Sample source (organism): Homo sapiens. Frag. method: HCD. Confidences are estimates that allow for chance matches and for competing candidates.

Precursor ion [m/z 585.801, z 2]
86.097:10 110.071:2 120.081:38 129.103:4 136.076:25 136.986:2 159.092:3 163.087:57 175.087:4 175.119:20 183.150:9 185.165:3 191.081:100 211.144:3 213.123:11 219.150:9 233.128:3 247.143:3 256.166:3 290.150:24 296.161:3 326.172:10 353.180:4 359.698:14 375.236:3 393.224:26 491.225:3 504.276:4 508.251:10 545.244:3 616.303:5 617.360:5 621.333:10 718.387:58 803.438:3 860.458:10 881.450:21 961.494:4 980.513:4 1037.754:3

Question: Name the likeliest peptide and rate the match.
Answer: (carb)-FVYPLDFAR, confident

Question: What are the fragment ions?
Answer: 86.10: L/I immonium, 120.08: F immonium, 136.08: Y immonium, 163.09: a1, 175.12: y1, 183.15: int(PL-CO), 191.08: b1, 211.14: int(PL), 290.15: b2, 326.17: int(PLD), 359.70: y6 2+, 393.22: y3, 491.23: y4-NH3, 508.25: y4, 621.33: y5, 718.39: y6, 881.45: y7, 980.51: y8